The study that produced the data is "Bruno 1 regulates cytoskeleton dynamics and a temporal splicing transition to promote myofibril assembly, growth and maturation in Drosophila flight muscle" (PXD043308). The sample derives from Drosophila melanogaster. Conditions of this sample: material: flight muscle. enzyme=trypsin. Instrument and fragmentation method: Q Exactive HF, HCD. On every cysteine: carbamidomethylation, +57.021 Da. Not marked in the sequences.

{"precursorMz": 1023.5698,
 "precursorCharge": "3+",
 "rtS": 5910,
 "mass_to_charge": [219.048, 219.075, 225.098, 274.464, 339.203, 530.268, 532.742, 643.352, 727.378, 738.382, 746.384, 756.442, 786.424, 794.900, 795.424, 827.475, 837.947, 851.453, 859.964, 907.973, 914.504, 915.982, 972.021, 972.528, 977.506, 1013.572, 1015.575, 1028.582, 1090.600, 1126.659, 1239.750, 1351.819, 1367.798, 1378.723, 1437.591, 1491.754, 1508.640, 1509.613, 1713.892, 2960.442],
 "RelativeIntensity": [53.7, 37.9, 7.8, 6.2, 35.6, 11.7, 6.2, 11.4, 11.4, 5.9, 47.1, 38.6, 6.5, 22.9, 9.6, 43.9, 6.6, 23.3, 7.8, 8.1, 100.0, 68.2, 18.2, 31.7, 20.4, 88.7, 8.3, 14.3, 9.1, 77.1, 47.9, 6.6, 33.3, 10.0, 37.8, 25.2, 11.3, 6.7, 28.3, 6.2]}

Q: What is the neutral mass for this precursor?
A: From (m/z − 1.00728) × 3 we get 3067.688 Da.

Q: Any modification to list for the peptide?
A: Negative.

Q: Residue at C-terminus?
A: Residue: arginine (R).

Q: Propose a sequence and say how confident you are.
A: HSFEIIHLLTGENPLQILVSAIINSGPR, 99%

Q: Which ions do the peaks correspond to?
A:
| m/z | ion |
|---|---|
| 530.268 | y5 |
| 643.352 | y6 +I |
| 756.442 | y7 +I |
| 827.475 | y8 +A |
| 914.504 | y9 +S |
| 1013.572 | y10 +V |
| 1126.659 | y11 +L |
| 1239.750 | y12 +I |
| 1367.798 | y13 +Q |
| 225.098 | b2 +HS |
| 727.378 | b6 |
| 1090.600 | b9 +HLL |
| 1491.754 | b13 |
| 746.384 | b13^2+ |
| 794.900 | b14^2+ +P |
| 851.453 | b15^2+ +L |
| 972.021 | b17^2+ +QI |
| 339.203 | internal-PLQ |
| 972.528 | b17^2+ iso1 |

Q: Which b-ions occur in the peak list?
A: b2, b6, b9, b13, b14, b15 and b17.

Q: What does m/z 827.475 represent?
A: For m/z 827.475, the assignment is y8: the last 8 residues (AIINSGPR), charge 1+.

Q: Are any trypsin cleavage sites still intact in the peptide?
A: No.